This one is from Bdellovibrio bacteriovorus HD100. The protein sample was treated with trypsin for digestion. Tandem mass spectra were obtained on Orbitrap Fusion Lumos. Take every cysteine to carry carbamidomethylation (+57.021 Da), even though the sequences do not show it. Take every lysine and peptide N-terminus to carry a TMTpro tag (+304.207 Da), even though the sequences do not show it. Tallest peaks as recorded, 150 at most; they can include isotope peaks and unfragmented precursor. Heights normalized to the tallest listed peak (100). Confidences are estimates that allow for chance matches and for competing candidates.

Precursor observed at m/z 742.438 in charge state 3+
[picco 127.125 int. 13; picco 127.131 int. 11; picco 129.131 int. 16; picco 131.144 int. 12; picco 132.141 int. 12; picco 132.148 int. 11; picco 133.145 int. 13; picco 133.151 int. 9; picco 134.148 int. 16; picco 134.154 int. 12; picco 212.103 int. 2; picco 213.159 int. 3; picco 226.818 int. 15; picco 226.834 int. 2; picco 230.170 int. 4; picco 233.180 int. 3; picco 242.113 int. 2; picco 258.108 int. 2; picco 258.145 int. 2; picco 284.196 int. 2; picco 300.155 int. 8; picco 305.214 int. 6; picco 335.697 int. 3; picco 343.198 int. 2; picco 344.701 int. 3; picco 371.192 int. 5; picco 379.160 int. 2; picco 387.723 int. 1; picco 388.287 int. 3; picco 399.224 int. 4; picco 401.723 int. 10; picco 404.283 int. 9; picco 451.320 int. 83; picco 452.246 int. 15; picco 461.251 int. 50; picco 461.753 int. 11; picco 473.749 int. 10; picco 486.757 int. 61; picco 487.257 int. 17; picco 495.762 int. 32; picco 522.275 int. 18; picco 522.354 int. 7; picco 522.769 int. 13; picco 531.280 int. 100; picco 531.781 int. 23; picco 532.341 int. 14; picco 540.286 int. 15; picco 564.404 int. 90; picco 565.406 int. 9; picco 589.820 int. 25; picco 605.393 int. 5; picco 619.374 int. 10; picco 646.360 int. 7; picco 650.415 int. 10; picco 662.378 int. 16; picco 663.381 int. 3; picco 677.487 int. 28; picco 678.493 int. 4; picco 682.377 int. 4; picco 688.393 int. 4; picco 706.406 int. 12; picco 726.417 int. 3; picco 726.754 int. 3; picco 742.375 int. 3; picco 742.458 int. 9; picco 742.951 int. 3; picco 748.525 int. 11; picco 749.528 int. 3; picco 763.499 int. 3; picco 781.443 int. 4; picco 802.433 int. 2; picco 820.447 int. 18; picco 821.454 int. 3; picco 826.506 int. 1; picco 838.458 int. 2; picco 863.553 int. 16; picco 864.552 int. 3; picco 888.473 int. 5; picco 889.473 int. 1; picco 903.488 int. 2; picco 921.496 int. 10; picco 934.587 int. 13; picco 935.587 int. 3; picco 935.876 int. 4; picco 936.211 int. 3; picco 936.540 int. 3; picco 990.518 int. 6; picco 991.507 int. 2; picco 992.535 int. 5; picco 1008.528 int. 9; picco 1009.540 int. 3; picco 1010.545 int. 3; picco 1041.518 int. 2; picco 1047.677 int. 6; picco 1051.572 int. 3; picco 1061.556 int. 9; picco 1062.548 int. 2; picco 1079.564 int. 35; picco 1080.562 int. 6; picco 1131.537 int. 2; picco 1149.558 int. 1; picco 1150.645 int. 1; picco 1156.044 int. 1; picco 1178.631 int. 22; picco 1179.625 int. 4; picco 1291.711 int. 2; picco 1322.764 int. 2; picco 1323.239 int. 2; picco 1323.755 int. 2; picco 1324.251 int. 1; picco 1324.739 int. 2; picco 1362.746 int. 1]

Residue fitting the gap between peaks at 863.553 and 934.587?
For a gap of 71.034, the match is alanine (A), with residue mass 71.037.

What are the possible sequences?
1. VQSSNTSAVLADAIIK | very strong, 99%

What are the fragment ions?
564.404 [y2], 451.320 [y1], 1079.564 [b8], 677.487 [y3], 1178.631 [b9], 820.447 [b5], 863.553 [y5], 134.148 [tag reporter], 129.131 [tag reporter], 532.341 [b2], 127.125 [tag reporter], 133.145 [tag reporter], 934.587 [y6], 706.406 [b4], 132.141 [tag reporter], 134.154 [tag reporter], 131.144 [tag reporter], 748.525 [y4], 127.131 [tag reporter], 132.148 [tag reporter], 921.496 [b6], 619.374 [b3], 133.151 [tag reporter], 404.283 [b1], 1008.528 [b7], 1061.556 [b8-H2O], 565.406 [y2 M+1], 300.155 [internal LAD], 1080.562 [b8 M+1], 1047.677 [y7], 990.518 [b7-H2O], 305.214 [cleaved tag], 371.192 [internal LADA], 678.493 [y3 M+1], 688.393 [b4-H2O], 1179.625 [b9 M+1], 399.224 [internal VLAD], 749.528 [y4 M+1], 1009.540 [b7 M+1], 213.159 [internal VL], 1051.572 [a8], 935.587 [y6 M+1], 864.552 [y5 M+1], 821.454 [b5 M+1], 1010.545 [b7 M+2], 258.108 [internal ADA], 991.507 [b7-NH3], 284.196 [internal AVL], 903.488 [b6-H2O], 1291.711 [b10], 258.145 [internal SAV], 802.433 [b5-H2O], 1362.746 [b11], 1150.645 [a9]

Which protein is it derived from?
Uncharacterized protein (Bd0485, Q6MQI1), residues 138 to 153.

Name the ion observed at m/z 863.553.
Peak m/z 863.553 -> y5: the last 5 residues (DAIIK), charge 1+.

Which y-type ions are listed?
y1, y2, y3, y4, y5, y6 and y7.

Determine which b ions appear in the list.
b1, b2, b3, b4, b5, b6, b7, b8, b9, b10 and b11.